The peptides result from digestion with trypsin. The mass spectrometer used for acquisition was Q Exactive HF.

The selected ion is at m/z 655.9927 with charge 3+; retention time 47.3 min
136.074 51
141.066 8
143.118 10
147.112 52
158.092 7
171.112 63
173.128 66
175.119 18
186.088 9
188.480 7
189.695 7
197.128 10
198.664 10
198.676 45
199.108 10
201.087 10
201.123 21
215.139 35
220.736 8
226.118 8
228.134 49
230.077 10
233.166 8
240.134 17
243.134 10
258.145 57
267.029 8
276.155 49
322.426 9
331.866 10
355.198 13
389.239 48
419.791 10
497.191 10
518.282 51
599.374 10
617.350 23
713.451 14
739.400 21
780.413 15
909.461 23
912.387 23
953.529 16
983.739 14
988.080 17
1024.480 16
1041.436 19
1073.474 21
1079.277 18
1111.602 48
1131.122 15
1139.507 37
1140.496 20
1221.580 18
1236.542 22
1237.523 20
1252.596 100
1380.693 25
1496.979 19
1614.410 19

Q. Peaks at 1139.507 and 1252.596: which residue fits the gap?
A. The gap is 113.089, which matches leucine or isoleucine (L/I), residue mass 113.084.

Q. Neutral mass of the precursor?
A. 1964.956 Da, found by subtracting 1.00728 from the m/z and multiplying the difference by 3.

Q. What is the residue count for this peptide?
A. 18 residues long.

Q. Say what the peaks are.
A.
imm(Y)	136.074
a2	143.118
y1	147.112
b2	171.112
internal GGA	186.088
internal AE	201.087
internal EI-CO	215.139
b3	228.134
internal EI	243.134
y2-H2O	258.145
y2	276.155
y3	389.239
y4	518.282
y5	617.350
y6	780.413
y7	909.461
y8	1024.480
y9	1139.507
y10	1252.596
y11	1380.693

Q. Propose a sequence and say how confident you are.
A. IGGAEGTKLDDEYVEIEK - almost certain

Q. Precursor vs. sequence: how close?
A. We calculate m/z 655.9932, so the error is -0.8 ppm.

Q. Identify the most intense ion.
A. The ion y10 accounts for m/z 1252.596: the last 10 residues (LDDEYVEIEK), charge 1+.

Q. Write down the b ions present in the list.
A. b2 and b3.

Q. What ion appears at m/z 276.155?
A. What appears at m/z 276.155 is y2, namely the last 2 residues (EK), charge 1+.